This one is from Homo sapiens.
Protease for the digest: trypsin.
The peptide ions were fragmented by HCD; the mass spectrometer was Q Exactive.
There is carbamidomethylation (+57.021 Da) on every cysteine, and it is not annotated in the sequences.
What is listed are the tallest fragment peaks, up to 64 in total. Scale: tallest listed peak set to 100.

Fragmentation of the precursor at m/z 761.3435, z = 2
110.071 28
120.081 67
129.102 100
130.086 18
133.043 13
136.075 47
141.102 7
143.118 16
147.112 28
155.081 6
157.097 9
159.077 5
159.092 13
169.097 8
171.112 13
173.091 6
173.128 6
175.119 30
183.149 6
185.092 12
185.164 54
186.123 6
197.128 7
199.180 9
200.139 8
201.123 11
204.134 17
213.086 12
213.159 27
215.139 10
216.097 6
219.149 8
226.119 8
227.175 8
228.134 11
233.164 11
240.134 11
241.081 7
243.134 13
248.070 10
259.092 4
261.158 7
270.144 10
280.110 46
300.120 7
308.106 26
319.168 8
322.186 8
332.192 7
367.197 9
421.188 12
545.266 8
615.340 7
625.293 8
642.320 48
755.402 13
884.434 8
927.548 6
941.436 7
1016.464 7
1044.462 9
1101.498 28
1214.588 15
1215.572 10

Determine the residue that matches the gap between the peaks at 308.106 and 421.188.
gap=113.082; residue=leucine or isoleucine (L/I); residue mass=113.084

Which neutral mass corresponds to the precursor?
Neutral mass: 1520.672 Da; formula: (m/z − 1.00728) × 2.

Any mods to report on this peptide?
Modifications to report: none.

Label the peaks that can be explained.
Imm-F (120.081), a1 (133.043), y1 (175.119), a2 (280.110), b2 (308.106), y3 (319.168), b3 (421.188), y5 (545.266), y6-17 (625.293), y6 (642.320), y7 (755.402), y8 (884.434), y9 (1044.462), y10 (1101.498), y11 (1214.588)

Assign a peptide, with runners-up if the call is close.
CFLGCELPPEGSR (99%)

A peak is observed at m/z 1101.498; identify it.
Assignment for m/z 1101.498: y10, i.e. the last 10 residues (GCELPPEGSR), charge 1+.

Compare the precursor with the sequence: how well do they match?
Theoretical m/z = 761.3449, thus error = -1.8 ppm.

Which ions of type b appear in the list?
b2 and b3.

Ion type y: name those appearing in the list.
y1, y3, y5, y6, y7, y8, y9, y10 and y11.